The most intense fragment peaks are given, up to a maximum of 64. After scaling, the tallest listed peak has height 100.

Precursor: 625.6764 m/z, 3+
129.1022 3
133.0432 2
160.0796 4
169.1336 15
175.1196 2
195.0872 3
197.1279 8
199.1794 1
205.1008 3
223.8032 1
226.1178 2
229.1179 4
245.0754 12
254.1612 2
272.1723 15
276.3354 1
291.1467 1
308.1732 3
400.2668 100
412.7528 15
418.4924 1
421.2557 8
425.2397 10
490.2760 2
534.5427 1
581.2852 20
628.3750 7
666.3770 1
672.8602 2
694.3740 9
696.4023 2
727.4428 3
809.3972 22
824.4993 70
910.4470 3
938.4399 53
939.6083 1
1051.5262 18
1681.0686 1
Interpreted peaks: 400.2668 [y3], 628.3750 [y5], 727.4428 [y6], 824.4993 [y7], 412.7528 [y7^2], 195.0872 [b2], 308.1732 [b3], 421.2557 [b4], 581.2852 [b5], 291.1467 [b5^2], 694.3740 [b6], 809.3972 [b7], 938.4399 [b8], 1051.5262 [b9], 129.1022 [y1-H2O], 666.3770 [a6], 910.4470 [a8], 169.1336 [int(PV-CO)], 197.1279 [int(PV)], 229.1179 [int(ID)], 245.0754 [int(DE)], 254.1612 [int(PR)], 425.2397 [int(PVLD)], 133.0432 [Imm-C(cam)]
Best hit: HGILC(cam)IDELPVLDPRK (99%)
Precursor error: -0.6 ppm | Matched intensity: 91% | Bonds covered: 11 of 15 | Protein: Putative Mg-chelatase subunit (NVIE_008220, A0A060HIB4) | Protein positions: 238-253 | Protein's organism: Nitrososphaera viennensis | Neutral mass: 1874.007 Da

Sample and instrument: The sample was prepared from Nitrososphaera viennensis EN76. Conditions of this sample: strain: EN76; material: cells; treatment: copper limitation (TETA chelator); time: 13 days; extract: TRIzol protein extract. The sample was digested using trypsin. The instrument was Q Exactive Plus. The peak lists were processed by MaxQuant, which moves fragments of known charge to their 1+ m/z.